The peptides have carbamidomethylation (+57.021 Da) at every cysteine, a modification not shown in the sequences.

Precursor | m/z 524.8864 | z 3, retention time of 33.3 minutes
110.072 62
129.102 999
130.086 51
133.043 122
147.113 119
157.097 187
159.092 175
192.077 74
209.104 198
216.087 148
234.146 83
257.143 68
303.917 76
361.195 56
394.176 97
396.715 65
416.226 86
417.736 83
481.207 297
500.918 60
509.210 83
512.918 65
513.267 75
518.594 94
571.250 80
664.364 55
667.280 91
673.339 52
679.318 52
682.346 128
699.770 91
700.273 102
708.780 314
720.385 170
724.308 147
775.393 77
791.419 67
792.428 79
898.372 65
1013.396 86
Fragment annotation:
ion	m/z
y1	147.113
y2	234.146
y3	394.176
y4	481.207
y5	667.280
y6	724.308
y8	898.372
y9	1013.396
y10++	571.250
y12++	708.780
b2	157.097
y1-NH3	130.086
y12-H2O++	699.770
y12-NH3++	700.273
a2	129.102
immonium C(cam)	133.043
immonium W	159.092
Possible identities:
1) GVCDKDSSGWSCSK - 0.99
Mods: only the fixed ones
Molecular formula: C62H97N19O25S2
Calculated monoisotopic mass: 1571.6344 Da
Error: +1.9 ppm
Share of listed intensity explained: 61%
Bond coverage: 10 of 13
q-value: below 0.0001
Taxon: Mus musculus
Stretches of unproven order: G1-V2, C3-D4
Another precursor seems to contribute: AHGQDLGTAGSCLRK, charge 3, m/z 524.26; its peaks: b2 209.104, b5 509.210, b7 679.318, y6 720.385, y7 791.419

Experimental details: organism=Mus musculus. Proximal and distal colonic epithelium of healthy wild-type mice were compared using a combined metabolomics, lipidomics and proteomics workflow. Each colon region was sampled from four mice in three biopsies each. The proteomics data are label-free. Recorded for this sample: genotype: wild type; health: healthy. Enzyme: trypsin. Recorded with HCD fragmentation (instrument: Q Exactive HF-X).